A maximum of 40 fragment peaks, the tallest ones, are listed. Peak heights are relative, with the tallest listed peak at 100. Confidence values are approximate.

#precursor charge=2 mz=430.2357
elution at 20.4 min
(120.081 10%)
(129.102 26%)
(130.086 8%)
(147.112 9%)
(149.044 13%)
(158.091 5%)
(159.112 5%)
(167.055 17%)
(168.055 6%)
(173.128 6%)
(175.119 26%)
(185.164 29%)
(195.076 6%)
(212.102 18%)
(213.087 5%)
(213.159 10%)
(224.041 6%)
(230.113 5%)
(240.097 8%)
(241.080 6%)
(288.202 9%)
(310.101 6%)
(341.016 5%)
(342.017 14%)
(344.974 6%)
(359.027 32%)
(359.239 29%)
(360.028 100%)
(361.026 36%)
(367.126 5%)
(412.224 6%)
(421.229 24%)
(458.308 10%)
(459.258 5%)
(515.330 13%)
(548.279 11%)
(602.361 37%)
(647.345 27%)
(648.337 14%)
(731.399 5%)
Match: QESGVALR
Confidence in the match: 0.99
Mods: none
Theoretical neutral mass: 858.4559 Da
Precursor error: +1.1 ppm
Share of listed intensity explained: 28%
Cleavages seen: 7 of 7
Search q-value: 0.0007
Order not shown by the fragments: none
Peak assignments: y1 (175.119) | y2 (288.202) | y3 (359.239) | y4 (458.308) | y5 (515.330) | y6 (602.361) | y7 (731.399) | y1-NH3 (158.091) | b2-H2O (240.097) | b2-NH3 (241.080) | a2 (230.113) | precursor-H2O++ (421.229)

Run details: Digestion of the proteins employed trypsin. For these measurements the instrument was Q Exactive HF.